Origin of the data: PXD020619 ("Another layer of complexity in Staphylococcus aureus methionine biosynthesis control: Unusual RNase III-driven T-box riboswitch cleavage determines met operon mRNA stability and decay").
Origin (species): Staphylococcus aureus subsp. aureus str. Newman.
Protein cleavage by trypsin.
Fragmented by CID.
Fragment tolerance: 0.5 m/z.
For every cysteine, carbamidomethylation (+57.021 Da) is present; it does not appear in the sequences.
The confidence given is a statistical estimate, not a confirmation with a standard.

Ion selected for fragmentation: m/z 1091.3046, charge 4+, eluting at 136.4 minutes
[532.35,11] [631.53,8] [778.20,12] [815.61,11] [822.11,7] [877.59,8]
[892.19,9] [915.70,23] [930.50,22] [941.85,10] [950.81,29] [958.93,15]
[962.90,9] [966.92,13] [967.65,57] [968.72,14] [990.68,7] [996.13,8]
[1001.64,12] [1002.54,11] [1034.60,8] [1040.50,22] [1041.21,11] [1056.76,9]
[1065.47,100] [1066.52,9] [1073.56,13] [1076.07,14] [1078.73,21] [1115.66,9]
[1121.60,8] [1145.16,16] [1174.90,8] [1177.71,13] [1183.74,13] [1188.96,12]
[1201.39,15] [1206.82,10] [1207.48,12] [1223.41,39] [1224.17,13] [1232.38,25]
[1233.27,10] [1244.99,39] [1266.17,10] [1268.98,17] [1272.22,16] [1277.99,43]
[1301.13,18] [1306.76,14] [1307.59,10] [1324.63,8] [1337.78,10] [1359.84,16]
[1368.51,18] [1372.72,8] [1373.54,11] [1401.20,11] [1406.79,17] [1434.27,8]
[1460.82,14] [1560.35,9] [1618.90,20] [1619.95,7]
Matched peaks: y5 at 532.35 | y6 at 631.53 | y8 at 815.61 | b21^3+ at 822.11 | b23^3+ at 892.19 | y9 at 930.50 | y19^2+ at 950.81 | y10 at 1001.64 | b28^3+ at 1040.50 | b30^3+ at 1121.60 | b31^3+ at 1145.16 | y33^3+ at 1174.90 | b20^2+ at 1188.96 | b21-H2O^2+ at 1223.41 | b21^2+ at 1232.38 | b34^3+ or y12 at 1244.99 | b35^3+ at 1277.99 | y13 at 1359.84 | b24^2+ at 1372.72 | b25^2+ at 1401.20 | y14 at 1460.82 | y16 at 1618.90 | y16 isotope at 1619.95
Suggested sequence: RPSEEELQDLKDRYEFIGGLSPLAGTTDDQADALVSALNK (90%)
Molecular formula: C188H301N51O68
Matched intensity: 38%
Bonds covered: 14 of 39
Protein match: Coproporphyrin III ferrochelatase (cpfC, P64124)
Residues: 33-72
Organism: Staphylococcus aureus
Observed mass: 4361.189 Da
Order not shown by the fragments: R1-L7, Q8-L20, P22-L23, D29-Q30, A33-L34, S36-K40